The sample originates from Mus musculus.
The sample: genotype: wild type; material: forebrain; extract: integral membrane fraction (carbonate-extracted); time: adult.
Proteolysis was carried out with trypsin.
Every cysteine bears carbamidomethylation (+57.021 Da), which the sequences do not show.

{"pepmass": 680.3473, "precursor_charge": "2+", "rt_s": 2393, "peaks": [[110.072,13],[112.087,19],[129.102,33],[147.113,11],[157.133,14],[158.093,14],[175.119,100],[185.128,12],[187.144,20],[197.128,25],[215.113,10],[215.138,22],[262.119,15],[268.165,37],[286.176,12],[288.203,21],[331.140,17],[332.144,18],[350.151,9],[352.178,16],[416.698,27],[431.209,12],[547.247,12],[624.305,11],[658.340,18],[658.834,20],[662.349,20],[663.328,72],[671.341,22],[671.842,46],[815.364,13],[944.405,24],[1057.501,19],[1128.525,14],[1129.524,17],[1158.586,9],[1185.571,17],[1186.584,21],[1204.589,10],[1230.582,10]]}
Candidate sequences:
#1 LTALEERENER (high)
Mods: none; Theoretical neutral mass: 1358.6790 Da; Error: +0.8 ppm; Explained intensity: 56%; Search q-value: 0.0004; Protein: Spectrin beta chain (Sptbn2, Q68FG2); Residues: 2075-2085; Species: Mus musculus; Precursor neutral mass: 1358.680 Da
Peaks accounted for: {"y1": 175.119, "b3-H2O": 268.165, "y6^2": 416.698, "b2-H2O": 197.128, "y7-NH3": 944.405, "p-H2O^2": 671.341, "b2": 215.138, "b10 M+1": 1186.584, "a2": 187.144, "imm R-NH3": 112.087, "y8-NH3": 1057.501, "y9-NH3 M+1": 1129.524, "b10": 1185.571, "y5^2": 352.178, "y1-NH3": 158.093, "y9-NH3": 1128.525, "int(AL-CO)": 157.133, "y6-NH3": 815.364, "b3": 286.176, "int(AL)": 185.128, "y4": 547.247}